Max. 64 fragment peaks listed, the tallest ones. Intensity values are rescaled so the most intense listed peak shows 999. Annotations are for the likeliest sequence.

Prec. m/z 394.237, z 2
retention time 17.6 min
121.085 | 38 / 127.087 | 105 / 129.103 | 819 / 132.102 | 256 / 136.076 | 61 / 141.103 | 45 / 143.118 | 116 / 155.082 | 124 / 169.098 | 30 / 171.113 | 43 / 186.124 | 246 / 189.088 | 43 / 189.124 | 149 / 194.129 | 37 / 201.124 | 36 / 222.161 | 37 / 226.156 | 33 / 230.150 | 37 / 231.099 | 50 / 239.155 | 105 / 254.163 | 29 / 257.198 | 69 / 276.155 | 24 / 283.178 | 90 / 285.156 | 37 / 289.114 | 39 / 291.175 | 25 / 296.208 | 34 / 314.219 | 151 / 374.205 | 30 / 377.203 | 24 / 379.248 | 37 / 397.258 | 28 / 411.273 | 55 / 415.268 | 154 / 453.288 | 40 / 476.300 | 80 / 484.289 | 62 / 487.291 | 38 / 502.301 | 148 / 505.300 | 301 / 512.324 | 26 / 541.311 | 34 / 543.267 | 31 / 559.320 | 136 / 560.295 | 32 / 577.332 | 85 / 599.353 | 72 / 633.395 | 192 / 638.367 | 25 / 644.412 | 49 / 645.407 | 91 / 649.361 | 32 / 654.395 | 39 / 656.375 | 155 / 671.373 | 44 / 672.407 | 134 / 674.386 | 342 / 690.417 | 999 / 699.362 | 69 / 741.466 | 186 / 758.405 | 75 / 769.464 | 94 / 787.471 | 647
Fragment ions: a2 (127.087) | y1 (132.102) | b2 (155.082) | y2-H2O (171.113) | y2 (189.124) | y3 (276.155) | b3 (283.178) | b6-H2O++ (291.175) | internal-GKK (314.219) | internal-KTSG (374.205) | y4 (377.203) | b4 (411.273) | internal-GKKT (415.268) | y5-H2O (487.291) | y5 (505.300) | b5 (512.324) | b6 (599.353) | y6 (633.395) | b7-H2O (638.367) | b7 (656.375) | y7-H2O (672.407) | y7 (690.417) | parent (787.471)
Top hit: PGKKTSGL
Est. probability: 0.99
Mods: none
Molecular formula: C34H62N10O11
Calculated monoisotopic mass: 786.4600 Da
Bond coverage: 7 of 7
Taxon: Homo sapiens
Precursor neutral mass: 786.459 Da
Residues whose order the peaks leave open: none

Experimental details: Sample: Homo sapiens. The sample: material: lung tumor tissue; clinical group: non-small cell lung carcinoma; extract: MHC class I immunoprecipitation (W6/32), eluted peptides. Digestion enzyme: none used. The mass spectrometer was orbitrap.